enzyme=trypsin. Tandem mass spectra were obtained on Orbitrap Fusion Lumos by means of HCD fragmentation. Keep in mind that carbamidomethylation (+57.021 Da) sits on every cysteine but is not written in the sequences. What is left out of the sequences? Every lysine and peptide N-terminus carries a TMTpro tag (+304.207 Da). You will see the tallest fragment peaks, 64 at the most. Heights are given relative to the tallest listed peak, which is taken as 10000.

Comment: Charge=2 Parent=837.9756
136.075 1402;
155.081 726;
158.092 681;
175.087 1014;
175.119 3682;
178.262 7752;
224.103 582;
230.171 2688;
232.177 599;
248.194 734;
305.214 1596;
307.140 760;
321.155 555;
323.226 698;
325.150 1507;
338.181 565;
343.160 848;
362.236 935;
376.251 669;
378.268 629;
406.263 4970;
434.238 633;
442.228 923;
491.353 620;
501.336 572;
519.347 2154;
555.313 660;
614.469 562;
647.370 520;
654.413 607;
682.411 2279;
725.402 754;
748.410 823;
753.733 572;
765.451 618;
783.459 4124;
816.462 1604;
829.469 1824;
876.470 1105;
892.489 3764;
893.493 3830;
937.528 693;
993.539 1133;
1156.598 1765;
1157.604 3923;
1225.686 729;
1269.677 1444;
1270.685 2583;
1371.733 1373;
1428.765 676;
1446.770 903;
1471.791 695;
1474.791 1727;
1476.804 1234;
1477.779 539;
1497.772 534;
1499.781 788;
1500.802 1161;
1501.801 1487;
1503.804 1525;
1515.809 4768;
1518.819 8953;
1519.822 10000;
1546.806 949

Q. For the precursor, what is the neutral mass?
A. The expression (m/z − 1.00728) × 2 evaluates to 1673.937 Da.

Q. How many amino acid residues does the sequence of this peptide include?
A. 12 amino acid residues.

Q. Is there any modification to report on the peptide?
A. No modifications to list.

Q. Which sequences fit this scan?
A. TIYTPGSTVLYR, 0.99

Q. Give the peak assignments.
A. 406.26 (b(1)), 783.46 (b(4)), 893.49 (y(8) iso1), 892.49 (y(8)), 175.12 (y(1)), 682.41 (b(3)), 519.35 (b(2)), 829.47 (prec-NH3^2), 1156.60 (y(10)), 305.21 (tag ion), 1269.68 (y(11)), 136.08 (imm Y), 993.54 (y(9)), 442.23 (int. PGSTV), 343.16 (int. TPGS), 937.53 (b(6)), 158.09 (y(1)-NH3), 555.31 (int. PGSTVL), 434.24 (y(3)-NH3), 378.27 (a(1)), 491.35 (a(2)), 765.45 (b(4)-H2O), 654.41 (a(3)), 501.34 (b(2)-H2O), 338.18 (y(2)), 321.16 (y(2)-NH3)